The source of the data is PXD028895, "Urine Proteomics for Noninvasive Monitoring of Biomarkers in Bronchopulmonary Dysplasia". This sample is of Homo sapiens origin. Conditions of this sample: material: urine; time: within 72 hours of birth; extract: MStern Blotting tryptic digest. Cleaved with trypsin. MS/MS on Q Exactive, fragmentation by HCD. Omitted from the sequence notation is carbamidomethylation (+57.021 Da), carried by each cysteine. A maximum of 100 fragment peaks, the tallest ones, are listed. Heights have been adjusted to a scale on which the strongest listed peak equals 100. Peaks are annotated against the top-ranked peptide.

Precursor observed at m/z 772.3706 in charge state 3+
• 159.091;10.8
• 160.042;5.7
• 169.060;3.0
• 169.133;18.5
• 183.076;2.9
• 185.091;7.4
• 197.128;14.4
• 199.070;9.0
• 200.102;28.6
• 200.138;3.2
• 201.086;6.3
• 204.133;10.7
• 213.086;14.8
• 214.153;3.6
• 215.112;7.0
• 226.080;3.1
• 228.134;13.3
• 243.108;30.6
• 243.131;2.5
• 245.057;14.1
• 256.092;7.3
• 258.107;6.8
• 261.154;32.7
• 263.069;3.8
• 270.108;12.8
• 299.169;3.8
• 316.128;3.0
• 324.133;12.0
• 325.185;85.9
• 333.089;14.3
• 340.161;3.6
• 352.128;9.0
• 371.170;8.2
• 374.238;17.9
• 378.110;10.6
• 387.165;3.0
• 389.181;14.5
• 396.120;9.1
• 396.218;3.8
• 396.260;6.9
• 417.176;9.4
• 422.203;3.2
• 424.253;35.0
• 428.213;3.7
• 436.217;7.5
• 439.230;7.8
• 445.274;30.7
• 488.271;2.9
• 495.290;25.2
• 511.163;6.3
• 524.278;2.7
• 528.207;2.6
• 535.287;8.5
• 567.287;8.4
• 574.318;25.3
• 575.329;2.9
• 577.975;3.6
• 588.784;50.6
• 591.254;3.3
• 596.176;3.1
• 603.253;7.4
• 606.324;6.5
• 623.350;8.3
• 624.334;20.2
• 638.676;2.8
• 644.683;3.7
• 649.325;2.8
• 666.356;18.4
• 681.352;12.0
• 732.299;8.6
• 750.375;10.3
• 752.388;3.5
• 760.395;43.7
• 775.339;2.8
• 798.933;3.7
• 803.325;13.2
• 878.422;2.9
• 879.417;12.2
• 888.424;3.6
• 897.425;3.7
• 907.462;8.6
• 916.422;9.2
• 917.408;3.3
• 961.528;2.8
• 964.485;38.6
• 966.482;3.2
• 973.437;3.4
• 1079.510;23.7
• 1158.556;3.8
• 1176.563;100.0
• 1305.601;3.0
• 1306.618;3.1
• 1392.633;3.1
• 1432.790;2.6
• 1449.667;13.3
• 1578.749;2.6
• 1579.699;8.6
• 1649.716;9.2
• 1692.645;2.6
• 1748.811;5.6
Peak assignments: 204.133 is y2+ +GK; 261.154 is y3+ +G; 374.238 is y4+ +L; 445.274 is y5+ +A; 574.318 is y6+ +E; 760.395 is y7+ +W; 907.462 is y8+ +F; 964.485 is y9+ +G; 1079.510 is y10+ +D; 1176.563 is y11+ +P; 588.784 is y11++; 1305.601 is y12+ +E; 1392.633 is y13+ +S; 1449.667 is y14+ +G; 1649.716 is y16+ +AE; 1748.811 is y17+ +V; 243.108 is b2+ +[Carbamyl]-AQ; 340.161 is b3+ +P; 439.230 is b4+ +V; 567.287 is b5+ +Q; 666.356 is b6+ +V; 1158.556 is y11-H2O+; 226.080 is b2-NH3+; 422.203 is b4-NH3+; 649.325 is b6-NH3+; 215.112 is a2+; 169.133 is int PV-CO; 183.076 is int AE-H2O; 185.091 is int PD-CO; 197.128 is int PV; 200.138 is int VQ-CO; 201.086 is int AE; 213.086 is int PD; 228.134 is int VQ; 258.107 is int AEG; 270.108 is int PDG; 299.169 is int QVA; 316.128 is int WE; 325.185 is int QPV; 387.165 is int WEA; 417.176 is int PDGF; 424.253 is int PVQV; 428.213 is int QVAE; 495.290 is int PVQVA; 603.253 is int PDGFW; 624.334 is int PVQVAE; 732.299 is int PDGFWE; 159.091 is imm(W)
Assignment: [Carbamyl]-AQPVQVAEGSEPDGFWEALGGK
How sure: moderate, 70%
Precursor neutral mass: 2314.090 Da